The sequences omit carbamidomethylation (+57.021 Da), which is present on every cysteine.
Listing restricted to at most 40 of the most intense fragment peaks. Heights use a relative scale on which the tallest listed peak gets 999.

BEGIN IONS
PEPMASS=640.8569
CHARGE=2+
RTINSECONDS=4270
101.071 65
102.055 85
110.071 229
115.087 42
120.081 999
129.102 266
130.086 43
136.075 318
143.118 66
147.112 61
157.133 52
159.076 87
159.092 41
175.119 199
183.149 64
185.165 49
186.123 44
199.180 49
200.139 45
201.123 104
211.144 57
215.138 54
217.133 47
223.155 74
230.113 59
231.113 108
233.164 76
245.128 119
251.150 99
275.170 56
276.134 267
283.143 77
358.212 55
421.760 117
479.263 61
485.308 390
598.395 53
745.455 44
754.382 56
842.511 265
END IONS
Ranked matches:
1) GAFYPFIPLAGK, probability 99%
Mods: none | Elemental formula: C65H93N13O14 | Calculated monoisotopic mass: 1279.6965 Da | Error: +2.1 ppm | Share of listed intensity explained: 66% | Bonds covered: 7 of 11 | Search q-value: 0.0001 | Precursor neutral mass: 1279.699 Da | Order taken from the database: G1-F3, P8-L9, A10-G11
Peak identities: a(2) at 101.07 | F immonium at 120.08 | y(1)-H2O at 129.10 | y(1)-NH3 at 130.09 | Y immonium at 136.08 | y(1) at 147.11 | int IP-CO at 183.15 | y(2)-H2O at 186.12 | int IP at 211.14 | int PF-CO at 217.13 | int PF at 245.13 | y(3) at 275.17 | b(3) at 276.13 | int PFI at 358.21 | y(8)(2+) at 421.76 | y(5) at 485.31 | y(6) at 598.40 | y(7) at 745.46 | y(8) at 842.51

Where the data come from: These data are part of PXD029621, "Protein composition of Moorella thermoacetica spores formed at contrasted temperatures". Sampled organism(s): Moorella thermoacetica ATCC 39073. Sample conditions: strain: ATCC 39073; material: spores; treatment: sporulation at 55 °C; medium: meat liver agar; extract: total spore protein extract. The proteins were cleaved with trypsin. The peptide ions were fragmented by HCD; the mass spectrometer was Exactive Plus.